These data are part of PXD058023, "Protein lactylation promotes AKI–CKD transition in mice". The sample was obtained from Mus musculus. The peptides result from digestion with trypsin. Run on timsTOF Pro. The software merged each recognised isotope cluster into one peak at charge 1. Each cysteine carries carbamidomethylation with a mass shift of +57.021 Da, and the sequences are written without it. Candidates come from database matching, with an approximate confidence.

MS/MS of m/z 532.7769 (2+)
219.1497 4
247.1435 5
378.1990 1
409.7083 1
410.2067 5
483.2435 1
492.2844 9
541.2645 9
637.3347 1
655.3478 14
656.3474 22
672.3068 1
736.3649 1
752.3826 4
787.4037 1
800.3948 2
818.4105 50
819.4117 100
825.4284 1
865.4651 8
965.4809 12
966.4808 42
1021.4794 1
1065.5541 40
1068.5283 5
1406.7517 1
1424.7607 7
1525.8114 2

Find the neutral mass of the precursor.
In daltons, 1063.539, from (m/z − 1.00728) × 2.

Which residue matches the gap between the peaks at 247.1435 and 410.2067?
The gap equals 163.0632 and corresponds to tyrosine (Y), which has a residue mass of 163.0633.

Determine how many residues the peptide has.
7 amino acid residues.

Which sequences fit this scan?
VFYYK(+86.04)MK
Chance of being right: 0.85
Alternatives: none

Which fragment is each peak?
a2 at 219.1497; b2 at 247.1435; y5++ at 409.7083; b3 at 410.2067; y6++ at 483.2435; y3 at 492.2844; int(YYK(+86.04)) at 541.2645; y4-H2O at 637.3347; y4 at 655.3478; int(YYK(+86.04)M) at 672.3068; b5 at 787.4037; y5 at 818.4105; y6 at 965.4809

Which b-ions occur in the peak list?
b2, b3 and b5.

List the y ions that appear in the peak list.
y3, y4, y5 and y6.

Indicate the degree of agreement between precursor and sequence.
Calculated m/z 532.7779 implies an error of -1.9 ppm.

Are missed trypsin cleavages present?
None.